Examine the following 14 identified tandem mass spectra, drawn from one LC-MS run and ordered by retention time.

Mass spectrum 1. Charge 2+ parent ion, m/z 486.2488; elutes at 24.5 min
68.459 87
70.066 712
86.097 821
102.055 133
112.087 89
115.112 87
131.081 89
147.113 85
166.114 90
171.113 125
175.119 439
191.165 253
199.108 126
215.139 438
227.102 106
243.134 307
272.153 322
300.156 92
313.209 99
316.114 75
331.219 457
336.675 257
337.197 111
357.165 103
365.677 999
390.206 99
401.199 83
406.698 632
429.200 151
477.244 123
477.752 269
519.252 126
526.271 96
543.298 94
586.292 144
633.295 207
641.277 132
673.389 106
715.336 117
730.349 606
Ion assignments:
- 175.119: y1+ +R
- 331.219: y2+ +R
- 543.298: y4+ +PD
- 272.153: y4++
- 336.675: y5++ +E
- 401.199: y6++ +E
- 171.113: b2+ +LG
- 300.156: b3+ +E
- 429.200: b4+ +E
- 641.277: b6+ +PD
- 313.209: y2-H2O+
- 526.271: y4-NH3+
- 477.244: parent-H2O++
- 199.108: internal-EP-CO
- 227.102: internal-EP
- 316.114: internal-GEE
- 70.066: imm P
- 86.097: imm L/I
- 102.055: imm E
- 112.087: imm R-NH3
Suggested sequence: LGEEPDRR (0.98)
Molecular formula: C39H66N14O15 | Mass error: -0.2 ppm | Bonds covered: 5 of 7 | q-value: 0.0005 | Taxon: Pseudomonas aeruginosa
Apparently also in the isolation window: IEPNESQR, 2+, precursor 486.74. Ions: b2+ 243.134, y3+ 390.206, y4+ 519.252, y5+ 633.295, y6+ 730.349

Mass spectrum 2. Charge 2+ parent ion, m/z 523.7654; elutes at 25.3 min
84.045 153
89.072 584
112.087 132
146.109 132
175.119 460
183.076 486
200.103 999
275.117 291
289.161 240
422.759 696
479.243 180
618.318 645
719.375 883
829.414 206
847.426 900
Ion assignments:
- 175.119: y1+ +R
- 289.161: y2+ +N
- 618.318: y5+ +SIE
- 719.375: y6+ +T
- 847.426: y7+ +Q
- 200.103: b2+ +AQ
- 829.414: y7-H2O+
- 479.243: y8-H2O++
- 183.076: b2-NH3+
- 84.045: imm E-H2O
- 112.087: imm R-NH3
Suggested sequence: AQQTSIENR (0.99)
Molecular formula: C41H71N15O17 | Mass error: +1.0 ppm | Bonds covered: 5 of 8 | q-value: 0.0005 | Taxon: Pseudomonas aeruginosa

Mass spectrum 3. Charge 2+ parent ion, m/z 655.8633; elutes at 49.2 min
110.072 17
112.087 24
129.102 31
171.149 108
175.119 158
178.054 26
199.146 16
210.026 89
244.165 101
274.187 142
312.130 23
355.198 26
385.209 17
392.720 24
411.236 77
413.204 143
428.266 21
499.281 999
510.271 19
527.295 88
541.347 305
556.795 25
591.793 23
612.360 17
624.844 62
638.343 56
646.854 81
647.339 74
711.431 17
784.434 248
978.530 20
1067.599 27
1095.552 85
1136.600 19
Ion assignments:
- 175.119: y1+ +R
- 784.434: y8+
- 392.720: y8++
- 499.281: y10++ +GR
- 556.795: y11++ +D
- 199.146: b2+ +VV
- 527.295: b5+ +DGR
- 978.530: b10+
- 1136.600: b12+ +GT
- 428.266: y4-H2O+
- 1095.552: y11-NH3+
- 510.271: b5-NH3+
- 171.149: a2+
- 646.854: parent-H2O++
- 355.198: internal-GPSL
- 112.087: imm R-NH3
Suggested sequence: VVDGRPGPSLGTR (0.90)
Molecular formula: C55H95N19O18 | Mass error: +1.4 ppm | Bonds covered: 5 of 12 | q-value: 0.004 | Taxon: Pseudomonas aeruginosa

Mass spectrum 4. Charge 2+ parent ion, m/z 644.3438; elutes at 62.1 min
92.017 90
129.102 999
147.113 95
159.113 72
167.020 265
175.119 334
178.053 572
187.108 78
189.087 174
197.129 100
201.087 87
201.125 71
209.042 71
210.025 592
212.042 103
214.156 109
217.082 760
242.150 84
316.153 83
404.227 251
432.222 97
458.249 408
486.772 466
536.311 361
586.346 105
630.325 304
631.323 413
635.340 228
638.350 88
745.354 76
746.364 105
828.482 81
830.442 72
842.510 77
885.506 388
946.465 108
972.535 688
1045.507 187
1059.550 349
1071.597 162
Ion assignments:
- 175.119: y1+ +R
- 458.249: y3+ +PW
- 586.346: y4+ +K
- 828.482: y7+ +GGK
- 885.506: y8+ +G
- 972.535: y9+ +S
- 486.772: y9++
- 1071.597: y10+ +V
- 536.311: y10++
- 217.082: b2+ +SE
- 316.153: b3+ +V
- 830.442: b9+
- 189.087: a2+
- 635.340: parent-H2O++
- 159.113: internal-VS-CO
- 187.108: internal-VS
Suggested sequence: SEVSGGGKKPWR (0.99)
Molecular formula: C56H90N18O17 | Mass error: -0.1 ppm | Bonds covered: 7 of 11 | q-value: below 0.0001 | Taxon: Pseudomonas aeruginosa

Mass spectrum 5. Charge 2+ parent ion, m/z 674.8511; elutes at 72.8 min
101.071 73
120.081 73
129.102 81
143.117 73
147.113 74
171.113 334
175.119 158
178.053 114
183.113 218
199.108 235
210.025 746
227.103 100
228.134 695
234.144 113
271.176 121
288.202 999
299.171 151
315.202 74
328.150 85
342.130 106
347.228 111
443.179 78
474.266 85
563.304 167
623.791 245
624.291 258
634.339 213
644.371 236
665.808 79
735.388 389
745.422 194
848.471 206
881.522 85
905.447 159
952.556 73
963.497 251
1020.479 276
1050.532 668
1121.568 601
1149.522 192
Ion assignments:
- 147.113: y1+ +K
- 234.144: y2+ +S
- 347.228: y3+ +L
- 563.304: y5+ +SE
- 634.339: y6+ +A
- 735.388: y7+ +T
- 848.471: y8+ +L
- 963.497: y9+ +D
- 1050.532: y10+ +S
- 1121.568: y11+ +A
- 228.134: b3+ +GAV
- 299.171: b4+ +A
- 129.102: y1-H2O+
- 101.071: a2+
- 271.176: a4+
- 143.117: internal-AV-CO
- 171.113: internal-AV
Suggested sequence: GAVASDLTASELSK (0.99)
Molecular formula: C56H97N15O23 | Mass error: -0.4 ppm | Bonds covered: 10 of 13 | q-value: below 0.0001 | Taxon: Pseudomonas aeruginosa
Apparently also in the isolation window: TPEDC(cam)TGLADIR, 2+, precursor 674.31. Ions: y1+ 175.119, b2+ 199.108, y2+ 288.202, b3+ 328.150, b4+ 443.179, y4+ 474.266, y6+ 644.371, y7+ 745.422, y8+ 905.447, y9+ 1020.479, y10+ 1149.522

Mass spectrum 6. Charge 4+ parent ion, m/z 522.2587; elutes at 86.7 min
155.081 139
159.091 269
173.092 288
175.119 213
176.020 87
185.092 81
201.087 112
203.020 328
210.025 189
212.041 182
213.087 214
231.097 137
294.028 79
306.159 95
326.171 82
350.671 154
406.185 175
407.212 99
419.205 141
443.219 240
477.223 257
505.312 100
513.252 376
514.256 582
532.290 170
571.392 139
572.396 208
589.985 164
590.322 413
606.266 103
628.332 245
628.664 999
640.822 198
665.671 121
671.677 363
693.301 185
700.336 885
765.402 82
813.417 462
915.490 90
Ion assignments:
- 175.119: y1+ +R
- 406.185: y3+ +C(cam)A
- 477.223: y4+ +A
- 606.266: y5+ +E
- 693.301: y6+ +S
- 419.205: b4+
- 532.290: b5+ +L
- 640.822: b12++
Suggested sequence: (pyro)-QLGHLPEDKHAAISEAC(cam)AR (0.90)
Molecular formula: C88H140N28O29S | Mass error: -0.2 ppm | Bonds covered: 8 of 18 | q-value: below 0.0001 | Taxon: Pseudomonas aeruginosa

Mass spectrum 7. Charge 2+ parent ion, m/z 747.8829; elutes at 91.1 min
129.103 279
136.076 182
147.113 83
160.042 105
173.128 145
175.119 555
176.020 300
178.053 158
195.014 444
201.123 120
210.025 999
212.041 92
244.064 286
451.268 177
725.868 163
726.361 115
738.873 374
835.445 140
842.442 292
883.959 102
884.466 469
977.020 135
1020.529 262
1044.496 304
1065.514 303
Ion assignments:
- 175.119: y1+ +R
- 451.268: y3+ +YL
- 1065.514: y8+
- 1044.496: b9+
- 738.873: parent-H2O++
- 136.076: imm Y
Suggested sequence: ATTREEINEYLR (0.90)
Molecular formula: C63H103N19O23 | Mass error: +2.6 ppm | Bonds covered: 3 of 11 | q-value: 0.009 | Taxon: Pseudomonas aeruginosa

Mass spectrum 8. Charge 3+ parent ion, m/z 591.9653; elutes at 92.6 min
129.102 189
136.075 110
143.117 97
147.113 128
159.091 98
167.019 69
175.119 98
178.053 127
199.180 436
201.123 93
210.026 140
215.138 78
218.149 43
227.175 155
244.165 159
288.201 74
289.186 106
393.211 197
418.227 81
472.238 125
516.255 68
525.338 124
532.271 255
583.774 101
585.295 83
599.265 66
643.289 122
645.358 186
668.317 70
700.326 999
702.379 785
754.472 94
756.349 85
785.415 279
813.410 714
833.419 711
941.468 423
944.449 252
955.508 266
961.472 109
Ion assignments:
- 147.113: y1+ +K
- 218.149: y2+ +A
- 289.186: y3+ +A
- 418.227: y4+ +E
- 532.271: y5+ +N
- 645.358: y6+ +L
- 702.379: y7+ +G
- 833.419: y8+ +M
- 961.472: y9+ +Q
- 700.326: b6+
- 813.410: b7+ +I
- 941.468: b8+ +Q
- 129.102: y1-H2O+
- 944.449: y9-NH3+
- 472.238: y9-H2O++
- 201.123: a2+
- 785.415: a7+
Suggested sequence: DIREEGIQMGLNEAAK (0.99)
Molecular formula: C73H124N22O27S | Mass error: +0.8 ppm | Bonds covered: 10 of 15 | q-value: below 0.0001 | Taxon: Pseudomonas aeruginosa

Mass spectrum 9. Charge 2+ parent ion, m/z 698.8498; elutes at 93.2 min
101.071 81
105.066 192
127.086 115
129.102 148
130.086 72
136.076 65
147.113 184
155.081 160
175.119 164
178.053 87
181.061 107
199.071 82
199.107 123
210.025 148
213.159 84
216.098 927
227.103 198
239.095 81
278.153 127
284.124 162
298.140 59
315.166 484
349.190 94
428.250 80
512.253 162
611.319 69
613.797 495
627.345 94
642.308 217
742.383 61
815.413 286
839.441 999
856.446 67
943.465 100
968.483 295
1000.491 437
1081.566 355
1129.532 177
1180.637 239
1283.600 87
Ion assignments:
- 147.113: y1+ +K
- 278.153: y2+ +M
- 349.190: y3+ +A
- 512.253: y4+ +Y
- 611.319: y5+ +V
- 815.413: y7+ +GF
- 943.465: y8+ +Q
- 1000.491: y9+ +G
- 1129.532: y10+ +E
- 613.797: y11++ +P
- 1283.600: y12+ +G
- 642.308: y12++
- 129.102: y1-H2O+
- 130.086: y1-NH3+
- 284.124: internal-GPE
- 101.071: imm Q
- 136.076: imm Y
Suggested sequence: IGPEGQGFVYAMK (0.99)
Molecular formula: C64H97N15O18S | Mass error: -0.4 ppm | Bonds covered: 11 of 12 | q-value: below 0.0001 | Taxon: Pseudomonas aeruginosa
Apparently also in the isolation window: SQVLEPGYAYLR, 2+, precursor 698.37. Ions: y1+ 175.119, b2+ 216.098, b3+ 315.166, b4+ 428.250, y6+ 742.383, y7+ 839.441, y8+ 968.483, y9+ 1081.566, y10+ 1180.637

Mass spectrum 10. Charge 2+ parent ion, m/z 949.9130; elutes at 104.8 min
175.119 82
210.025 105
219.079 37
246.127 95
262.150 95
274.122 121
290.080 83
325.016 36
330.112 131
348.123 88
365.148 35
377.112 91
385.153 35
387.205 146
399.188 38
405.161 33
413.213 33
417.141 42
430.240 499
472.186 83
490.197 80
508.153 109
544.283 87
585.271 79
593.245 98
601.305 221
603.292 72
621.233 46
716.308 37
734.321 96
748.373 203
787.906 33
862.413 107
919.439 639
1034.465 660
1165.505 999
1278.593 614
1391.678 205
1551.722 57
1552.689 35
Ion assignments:
- 175.119: y1+ +R
- 262.150: y2+ +S
- 430.240: y4+ +PA
- 544.283: y5+ +N
- 601.305: y6+ +G
- 748.373: y7+ +F
- 862.413: y8+ +N
- 919.439: y9+ +G
- 1034.465: y10+ +D
- 1165.505: y11+ +M
- 1278.593: y12+ +L
- 1391.678: y13+ +L
- 219.079: b2+ +MS
- 348.123: b3+ +E
- 508.153: b4+ +C(cam)
- 621.233: b5+ +L
- 734.321: b6+ +L
- 413.213: y4-NH3+
- 330.112: b3-H2O+
- 716.308: b6-H2O+
- 593.245: a5+
- 246.127: internal-C(cam)L-CO
- 274.122: internal-C(cam)L
- 290.080: internal-EC(cam)
- 377.112: internal-SEC(cam)
- 387.205: internal-C(cam)LL
- 490.197: internal-SEC(cam)L
Suggested sequence: MSEC(cam)LLMDGNFGNPASR (0.99)
Molecular formula: C77H123N23O27S3 | Mass error: -0.3 ppm | Bonds covered: 14 of 16 | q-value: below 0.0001 | Taxon: Pseudomonas aeruginosa

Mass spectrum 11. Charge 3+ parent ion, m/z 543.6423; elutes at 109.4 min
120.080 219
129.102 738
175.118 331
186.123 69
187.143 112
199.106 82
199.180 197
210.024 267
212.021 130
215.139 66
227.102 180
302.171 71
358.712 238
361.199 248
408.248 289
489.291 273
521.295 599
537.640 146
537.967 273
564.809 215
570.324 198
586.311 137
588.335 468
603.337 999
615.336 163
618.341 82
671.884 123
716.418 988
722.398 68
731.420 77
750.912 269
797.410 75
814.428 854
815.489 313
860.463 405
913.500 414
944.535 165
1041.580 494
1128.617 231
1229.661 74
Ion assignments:
- 175.118: y1+ +R
- 361.199: y2+ +W
- 489.291: y3+ +K
- 603.337: y4+ +N
- 302.171: y4++
- 716.418: y5+ +L
- 358.712: y5++
- 815.489: y6+ +V
- 408.248: y6++
- 944.535: y7+ +E
- 1041.580: y8+ +P
- 521.295: y8++
- 1128.617: y9+ +S
- 564.809: y9++
- 1229.661: y10+ +T
- 615.336: y10++
- 671.884: y11++ +L
- 722.398: y12++ +T
- 750.912: y13++ +G
- 186.123: b2+ +KG
- 588.335: b6+
- 814.428: b8+ +PE
- 913.500: b9+ +V
- 586.311: y4-NH3+
- 570.324: b6-H2O+
- 797.410: b8-NH3+
- 537.640: parent-H2O+++
- 537.967: parent-NH3+++
- 187.143: internal-TL-CO
- 199.106: internal-PE-CO
- 215.139: internal-TL
- 227.102: internal-PE
Suggested sequence: KGTLTSPEVLNKWR (0.99)
Molecular formula: C73H121N21O21 | Mass error: +0.3 ppm | Bonds covered: 13 of 13 | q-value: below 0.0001 | Taxon: Pseudomonas aeruginosa

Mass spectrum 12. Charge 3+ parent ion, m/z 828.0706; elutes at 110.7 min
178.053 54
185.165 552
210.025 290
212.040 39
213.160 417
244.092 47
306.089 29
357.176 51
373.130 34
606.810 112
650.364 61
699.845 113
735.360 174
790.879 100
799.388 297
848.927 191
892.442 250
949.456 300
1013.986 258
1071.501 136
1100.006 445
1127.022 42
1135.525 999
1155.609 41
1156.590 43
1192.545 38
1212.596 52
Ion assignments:
- 650.364: y6+
- 1212.596: y11+
- 606.810: y11++
- 699.845: y13++ +AD
- 735.360: y14++ +A
- 799.388: y15++ +Q
- 848.927: y16++ +V
- 892.442: y17++ +S
- 949.456: y18++ +N
- 1013.986: y19++ +E
- 1071.501: y20++ +D
- 1100.006: y21++ +G
- 1135.525: y22++ +A
- 213.160: b2+ +VL
- 790.879: y15-NH3++
- 1127.022: y22-NH3++
- 185.165: a2+
- 244.092: internal-EN
- 357.176: internal-LAGD
Suggested sequence: VLAGDENSVQAADSFGRDASLFGR (0.99)
Molecular formula: C105H164N32O38 | Mass error: +0.6 ppm | Bonds covered: 12 of 23 | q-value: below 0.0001 | Taxon: Pseudomonas aeruginosa

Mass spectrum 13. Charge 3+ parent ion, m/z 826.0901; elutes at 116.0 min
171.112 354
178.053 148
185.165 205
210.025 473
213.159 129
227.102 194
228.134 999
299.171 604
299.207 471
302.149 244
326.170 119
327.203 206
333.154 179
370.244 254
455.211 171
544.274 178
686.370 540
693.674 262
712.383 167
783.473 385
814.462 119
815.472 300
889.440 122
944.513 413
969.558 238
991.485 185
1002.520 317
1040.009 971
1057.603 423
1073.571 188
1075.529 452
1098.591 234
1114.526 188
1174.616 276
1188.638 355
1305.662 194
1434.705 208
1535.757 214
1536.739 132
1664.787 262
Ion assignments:
- 686.370: y6+
- 814.462: y7+ +K
- 1002.520: y9+ +GM
- 1073.571: y10+ +A
- 1174.616: y11+ +T
- 1305.662: y12+ +M
- 1434.705: y13+ +E
- 1535.757: y14+ +T
- 1664.787: y15+ +E
- 889.440: y16++ +I
- 991.485: y18++ +GF
- 1040.009: y19++ +P
- 1075.529: y20++ +A
- 171.112: b2+ +VA
- 228.134: b3+ +G
- 327.203: b4+ +V
- 299.207: a4+
- 227.102: internal-PE
- 299.171: internal-AGVA
- 302.149: internal-PGF
- 544.274: internal-PGFIE
Suggested sequence: VAGVAPGFIETEMTAGMKPEALEK (0.99)
Molecular formula: C109H178N26O35S2 | Mass error: +3.8 ppm | Bonds covered: 15 of 23 | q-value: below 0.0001

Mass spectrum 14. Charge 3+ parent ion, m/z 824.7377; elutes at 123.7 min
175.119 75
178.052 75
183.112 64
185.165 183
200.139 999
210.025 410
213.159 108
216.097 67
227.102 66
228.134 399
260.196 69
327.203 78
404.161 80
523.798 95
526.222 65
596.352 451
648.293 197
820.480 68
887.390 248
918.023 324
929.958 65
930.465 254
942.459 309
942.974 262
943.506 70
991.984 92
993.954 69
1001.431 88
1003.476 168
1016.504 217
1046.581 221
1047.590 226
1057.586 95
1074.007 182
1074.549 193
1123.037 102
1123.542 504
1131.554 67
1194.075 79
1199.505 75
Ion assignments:
- 260.196: y2+ +IK
- 820.480: y7+
- 1046.581: y9+ +PE
- 523.798: y9++
- 929.958: y16++
- 1123.037: y20++
- 228.134: b2+ +NI
- 327.203: b3+ +V
- 648.293: b12++
- 200.139: a2+
- 1047.590: y9+ M+1
Suggested sequence: NIVDGDHRMEAGMPESFNVLIK (0.90)
Molecular formula: C106H170N30O34S2 | Mass error: -1.0 ppm | Bonds covered: 7 of 21 | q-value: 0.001 | Taxon: Pseudomonas aeruginosa

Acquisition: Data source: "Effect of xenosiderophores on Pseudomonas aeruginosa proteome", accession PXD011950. Taxon: Pseudomonas aeruginosa PAO1. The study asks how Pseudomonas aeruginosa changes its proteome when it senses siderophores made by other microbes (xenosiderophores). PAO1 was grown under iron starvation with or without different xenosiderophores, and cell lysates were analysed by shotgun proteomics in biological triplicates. Conditions of this sample: strain: PAO1; material: cell lysate; medium: iron-starvation medium. Proteins were subjected to digestion with trypsin. Instrument for these spectra: Q Exactive.